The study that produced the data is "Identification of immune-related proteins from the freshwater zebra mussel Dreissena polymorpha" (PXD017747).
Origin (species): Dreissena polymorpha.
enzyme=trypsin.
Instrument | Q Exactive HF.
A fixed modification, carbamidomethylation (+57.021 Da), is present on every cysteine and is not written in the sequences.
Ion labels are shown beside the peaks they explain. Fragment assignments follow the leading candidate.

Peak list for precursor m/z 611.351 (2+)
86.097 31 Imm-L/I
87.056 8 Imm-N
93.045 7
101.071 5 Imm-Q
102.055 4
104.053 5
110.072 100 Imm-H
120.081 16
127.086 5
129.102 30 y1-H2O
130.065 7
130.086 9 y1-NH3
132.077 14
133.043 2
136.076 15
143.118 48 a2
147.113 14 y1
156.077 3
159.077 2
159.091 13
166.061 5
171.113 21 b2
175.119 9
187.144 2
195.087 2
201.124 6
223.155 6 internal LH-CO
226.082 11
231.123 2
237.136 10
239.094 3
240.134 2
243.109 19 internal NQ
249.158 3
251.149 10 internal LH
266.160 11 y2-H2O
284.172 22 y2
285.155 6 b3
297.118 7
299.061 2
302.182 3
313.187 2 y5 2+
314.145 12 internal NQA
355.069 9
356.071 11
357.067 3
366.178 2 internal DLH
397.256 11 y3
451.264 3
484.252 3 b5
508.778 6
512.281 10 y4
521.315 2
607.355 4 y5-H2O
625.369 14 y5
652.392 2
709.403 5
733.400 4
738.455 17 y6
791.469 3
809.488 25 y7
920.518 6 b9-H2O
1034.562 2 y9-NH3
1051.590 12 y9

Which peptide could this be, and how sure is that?
AVNQALLDLHK (confidence 99%)

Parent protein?
Ferritin (DPMN_109292, A0A9D4KAD2), residues 107 to 117.